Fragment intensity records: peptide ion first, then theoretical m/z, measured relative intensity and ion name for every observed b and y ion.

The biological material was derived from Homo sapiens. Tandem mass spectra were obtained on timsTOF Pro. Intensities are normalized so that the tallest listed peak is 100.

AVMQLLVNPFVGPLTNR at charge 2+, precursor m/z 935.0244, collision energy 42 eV
#1 (302.153 38) [b3]
#2 (390.210 17) [y3]
#3 (430.212 74) [b4]
#4 (503.294 35) [y4]
#5 (543.296 100) [b5]
#6 (600.346 63) [y5]
#7 (656.380 82) [b6]
#8 (657.368 67) [y6]
#9 (755.448 62) [b7]
#10 (756.436 48) [y7]
#11 (869.491 41) [b8]
#12 (903.505 15) [y8]
#13 (1000.557 64) [y9]
#14 (1113.613 18) [b10]
#15 (1114.600 17) [y10]
#16 (1213.669 40) [y11]
#17 (1269.702 33) [b12]
#18 (1326.753 8) [y12]
#19 (1439.837 33) [y13]

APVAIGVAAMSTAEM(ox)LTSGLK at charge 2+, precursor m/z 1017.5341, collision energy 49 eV
#1 (268.166 86) [b3]
#2 (339.203 65) [b4]
#3 (452.287 37) [b5]
#4 (509.308 14) [b6]
#5 (608.377 54) [b7]
#6 (679.414 14) [b8]
#7 (750.451 58) [b9]
#8 (881.491 100) [b10]
#9 (1153.577 68) [y11]
#10 (1426.692 44) [y14]
#11 (1582.781 17) [y16]

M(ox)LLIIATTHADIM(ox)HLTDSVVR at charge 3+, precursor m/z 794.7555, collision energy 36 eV
#1 (261.127 22) [b2]
#2 (274.187 4) [y2]
#3 (373.256 7) [y3]
#4 (374.211 100) [b3]
#5 (460.288 10) [y4]
#6 (463.756 10) [y8 2+]
#7 (487.295 34) [b4]
#8 (537.274 17) [y9 2+]
#9 (541.307 7) [b10 2+]
#10 (575.315 14) [y5]
#11 (593.816 8) [y10 2+]
#12 (598.821 15) [b11 2+]
#13 (600.379 7) [b5]
#14 (655.363 4) [b12 2+]
#15 (671.416 4) [b6]
#16 (676.362 24) [y6]
#17 (686.848 18) [y12 2+]
#18 (755.378 11) [y13 2+]
#19 (789.446 7) [y7]
#20 (797.410 5) [b14 2+]
#21 (805.901 10) [y14 2+]
#22 (853.952 7) [b15 2+]
#23 (856.425 35) [y15 2+]
#24 (891.944 20) [y16 2+]
#25 (926.505 7) [y8]
#26 (948.486 12) [y17 2+]
#27 (961.989 6) [b17 2+]
#28 (1005.028 23) [y18 2+]
#29 (1005.505 7) [b18 2+]
#30 (1010.570 11) [b9]
#31 (1061.570 8) [y19 2+]
#32 (1073.541 8) [y9]
#33 (1118.112 9) [y20 2+]
#34 (1186.625 2) [y10]
#35 (1301.652 6) [y11]

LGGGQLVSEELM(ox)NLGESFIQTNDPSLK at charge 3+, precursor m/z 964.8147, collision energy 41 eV
#1 (413.214 61) [b5]
#2 (444.282 59) [y4]
#3 (526.298 27) [b6]
#4 (559.309 19) [y5]
#5 (625.367 56) [b7]
#6 (673.352 100) [y6]
#7 (774.399 45) [y7]
#8 (841.441 29) [b9]
#9 (902.458 38) [y8]
#10 (1015.542 9) [y9]
#11 (1083.568 71) [b11]
#12 (1162.610 20) [y10]
#13 (1230.604 42) [b12]

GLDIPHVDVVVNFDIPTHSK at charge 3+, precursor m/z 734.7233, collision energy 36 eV
#1 (234.145 26) [y2]
#2 (286.140 39) [b3]
#3 (371.204 17) [y3]
#4 (399.211 31) [y7 2+]
#5 (399.224 27) [b4]
#6 (424.219 33) [b8 2+]
#7 (472.251 33) [y4]
#8 (472.745 17) [y8 2+]
#9 (496.277 8) [b5]
#10 (523.287 29) [b10 2+]
#11 (529.767 30) [y9 2+]
#12 (569.304 100) [y5]
#13 (572.822 27) [b11 2+]
#14 (579.301 17) [y10 2+]
#15 (628.835 19) [y11 2+]
#16 (629.843 16) [b12 2+]
#17 (633.336 15) [b6]
#18 (678.370 21) [y12 2+]
#19 (682.388 46) [y6]
#20 (703.377 22) [b13 2+]
#21 (732.404 14) [b7]
#22 (735.883 12) [y13 2+]
#23 (797.415 30) [y7]
#24 (817.433 7) [b15 2+]
#25 (847.431 16) [b8]
#26 (853.947 27) [y15 2+]
#27 (902.473 17) [y16 2+]
#28 (944.484 30) [y8]
#29 (946.499 43) [b9]
#30 (1016.529 23) [y18 2+]
#31 (1045.568 47) [b10]
#32 (1058.526 28) [y9]
#33 (1144.636 23) [b11]
#34 (1157.595 16) [y10]
#35 (1256.663 12) [y11]
#36 (1258.679 4) [b12]

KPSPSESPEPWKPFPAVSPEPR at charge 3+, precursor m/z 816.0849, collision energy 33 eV
#1 (272.172 100) [y2]
#2 (313.187 33) [b3]
#3 (405.703 67) [b8 2+]
#4 (426.732 33) [y8 2+]
#5 (497.272 10) [b5]
#6 (498.267 38) [y4]
#7 (500.267 51) [y9 2+]
#8 (518.751 54) [b10 2+]
#9 (548.793 40) [y10 2+]
#10 (585.299 16) [y5]
#11 (611.791 81) [b11 2+]
#12 (612.840 41) [y11 2+]
#13 (626.314 31) [b6]
#14 (675.838 40) [b12 2+]
#15 (684.367 16) [y6]
#16 (713.346 35) [b7]
#17 (724.364 40) [b13 2+]
#18 (754.406 17) [y13 2+]
#19 (755.405 71) [y7]
#20 (797.899 33) [b14 2+]
#21 (810.399 41) [b8]
#22 (852.457 39) [y8]
#23 (939.442 29) [b9]
#24 (975.491 28) [y17 2+]
#25 (999.526 43) [y9]
#26 (1036.495 17) [b10]
#27 (1067.534 65) [y19 2+]
#28 (1088.042 15) [b20 2+]
#29 (1096.579 70) [y10]
#30 (1111.050 29) [y20 2+]
#31 (1159.576 20) [y21 2+]
#32 (1222.574 32) [b11]
#33 (1224.674 49) [y11]

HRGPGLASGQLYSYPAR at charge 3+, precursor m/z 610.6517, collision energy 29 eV
#1 (309.677 34) [b6 2+]
#2 (343.209 38) [y3]
#3 (345.196 35) [b7 2+]
#4 (481.252 100) [b10 2+]
#5 (505.263 33) [b5]
#6 (506.272 31) [y4]
#7 (537.794 48) [b11 2+]
#8 (593.304 62) [y5]
#9 (618.347 35) [b6]
#10 (619.325 27) [b12 2+]
#11 (662.841 36) [b13 2+]
#12 (689.384 12) [b7]
#13 (756.367 22) [y6]
#14 (833.438 10) [b9]
#15 (869.452 26) [y7]
#16 (961.496 12) [b10]
#17 (1054.532 17) [y9]
#18 (1074.580 28) [b11]
#19 (1141.564 10) [y10]

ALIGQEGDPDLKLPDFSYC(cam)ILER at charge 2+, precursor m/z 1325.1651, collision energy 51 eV
#1 (669.357 87) [b7]
#2 (690.360 35) [y5]
#3 (784.384 100) [b8]
#4 (996.463 66) [b10]
#5 (1109.547 66) [b11]
#6 (1237.642 34) [b12]
#7 (1299.604 35) [y10]
#8 (1562.806 23) [b15]